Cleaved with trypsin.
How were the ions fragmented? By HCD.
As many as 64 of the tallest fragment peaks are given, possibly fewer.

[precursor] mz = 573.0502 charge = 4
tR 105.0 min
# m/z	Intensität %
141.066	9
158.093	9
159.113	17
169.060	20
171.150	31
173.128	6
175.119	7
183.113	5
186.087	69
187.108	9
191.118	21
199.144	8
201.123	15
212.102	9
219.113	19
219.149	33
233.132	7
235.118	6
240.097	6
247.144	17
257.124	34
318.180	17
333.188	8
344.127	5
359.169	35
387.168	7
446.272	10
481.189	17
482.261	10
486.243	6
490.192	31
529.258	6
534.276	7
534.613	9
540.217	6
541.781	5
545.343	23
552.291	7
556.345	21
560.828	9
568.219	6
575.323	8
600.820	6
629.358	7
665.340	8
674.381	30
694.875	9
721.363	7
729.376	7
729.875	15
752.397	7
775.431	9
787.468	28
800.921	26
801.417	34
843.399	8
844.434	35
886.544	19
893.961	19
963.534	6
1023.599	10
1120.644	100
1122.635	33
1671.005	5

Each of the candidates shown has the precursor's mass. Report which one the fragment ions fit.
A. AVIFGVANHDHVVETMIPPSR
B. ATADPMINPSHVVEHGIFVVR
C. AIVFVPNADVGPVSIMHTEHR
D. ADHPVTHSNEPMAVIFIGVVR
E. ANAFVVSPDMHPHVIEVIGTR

Candidate E. Ion types: b and y; matched: 2 for A, 1 for B, 1 for C, 1 for D and 19 for E.

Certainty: 0.99
Interpreted peaks:
  175.119 y1
  333.188 y3
  446.272 y4
  545.343 y5
  674.381 y6
  787.468 y7
  886.544 y8
  1023.599 y9
  1120.644 y10
  560.828 y10^2
  629.358 y11^2
  694.875 y12^2
  752.397 y13^2
  800.921 y14^2
  534.276 y14^3
  844.434 y15^2
  893.961 y16^2
  186.087 b2
  257.124 b3
  169.060 b2-NH3
  240.097 b3-NH3
  387.168 b4-NH3
  486.243 b5-NH3
  158.093 a2
  159.113 int(VS-CO)
  171.150 int(VV-CO)
  187.108 int(VS)
  191.118 int(AF-CO)
  199.144 int(VV)
  219.113 int(AF)
  219.149 int(FV-CO)
  235.118 int(HP)
  247.144 int(FV)
  318.180 int(AFV)
  344.127 int(PDM)
  481.189 int(PDMH)
  534.613 y14^3 iso1
  801.417 y14^2 iso1